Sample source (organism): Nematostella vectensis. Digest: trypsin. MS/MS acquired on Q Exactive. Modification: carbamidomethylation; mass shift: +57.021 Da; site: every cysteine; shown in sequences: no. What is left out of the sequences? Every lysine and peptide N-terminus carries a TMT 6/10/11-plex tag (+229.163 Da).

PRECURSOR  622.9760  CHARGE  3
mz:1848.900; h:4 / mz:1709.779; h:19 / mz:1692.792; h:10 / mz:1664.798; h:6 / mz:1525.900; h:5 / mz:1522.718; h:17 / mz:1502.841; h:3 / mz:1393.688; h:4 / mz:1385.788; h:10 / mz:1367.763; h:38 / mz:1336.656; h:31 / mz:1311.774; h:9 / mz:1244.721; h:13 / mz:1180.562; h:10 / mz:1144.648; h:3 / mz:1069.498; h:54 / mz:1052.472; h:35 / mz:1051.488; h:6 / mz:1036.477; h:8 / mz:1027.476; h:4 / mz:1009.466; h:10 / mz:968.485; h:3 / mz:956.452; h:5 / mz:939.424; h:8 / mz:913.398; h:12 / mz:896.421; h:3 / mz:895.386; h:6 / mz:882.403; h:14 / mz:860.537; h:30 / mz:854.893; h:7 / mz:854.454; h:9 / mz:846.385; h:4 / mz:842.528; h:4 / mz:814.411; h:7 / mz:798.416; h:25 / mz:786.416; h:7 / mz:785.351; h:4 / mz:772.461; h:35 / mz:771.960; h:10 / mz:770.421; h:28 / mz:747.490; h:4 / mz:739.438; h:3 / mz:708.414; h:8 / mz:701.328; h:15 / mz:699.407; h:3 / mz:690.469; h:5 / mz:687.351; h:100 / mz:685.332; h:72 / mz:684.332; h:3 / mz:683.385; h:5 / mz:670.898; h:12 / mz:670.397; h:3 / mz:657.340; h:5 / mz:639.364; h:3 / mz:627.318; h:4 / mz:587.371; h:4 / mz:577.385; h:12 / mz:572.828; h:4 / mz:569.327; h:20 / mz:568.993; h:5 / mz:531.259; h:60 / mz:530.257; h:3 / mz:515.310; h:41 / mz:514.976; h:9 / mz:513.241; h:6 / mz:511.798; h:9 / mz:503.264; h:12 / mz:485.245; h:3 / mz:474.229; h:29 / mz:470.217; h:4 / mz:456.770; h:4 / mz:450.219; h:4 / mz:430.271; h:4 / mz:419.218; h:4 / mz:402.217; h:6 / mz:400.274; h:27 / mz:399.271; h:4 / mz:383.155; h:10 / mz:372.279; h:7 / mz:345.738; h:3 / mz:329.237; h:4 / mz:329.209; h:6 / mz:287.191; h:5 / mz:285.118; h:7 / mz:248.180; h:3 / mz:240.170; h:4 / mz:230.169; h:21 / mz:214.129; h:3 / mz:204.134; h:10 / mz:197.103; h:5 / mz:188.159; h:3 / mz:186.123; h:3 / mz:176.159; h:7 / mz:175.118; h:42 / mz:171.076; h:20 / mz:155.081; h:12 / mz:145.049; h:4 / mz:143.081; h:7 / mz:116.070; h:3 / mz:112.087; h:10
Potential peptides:
- DGEPGIP(+15.99)GPDGRP(+15.99)GER - leaning, 75%
- something else - doubtful, 25%
Neutral mass: 1865.906 Da
Fragment ions: 175.118 = y1; 474.229 = y4; 687.351 = y6; 450.219 = y8 2+; 956.452 = y9; 1069.498 = y10; 1336.656 = y13; 1522.718 = y15; 402.217 = b2; 531.259 = b3; 685.332 = b5; 798.416 = b6; 968.485 = b8; 1180.562 = b10; 1393.688 = b12; 1692.792 = b15; 785.351 = y7-NH3; 882.403 = y8-NH3; 939.424 = y9-NH3; 470.217 = y9-NH3 2+; 1051.488 = y10-H2O; 1052.472 = y10-NH3; 503.264 = a3; 657.340 = a5; 770.421 = a6; 1664.798 = a15; 143.081 = internal P(+15.99)G-CO; 155.081 = internal PG; 171.076 = internal P(+15.99)G; 214.129 = internal GR; 383.155 = internal P(+15.99)GPD; 112.087 = R-NH3 immonium; 230.169 = whole tag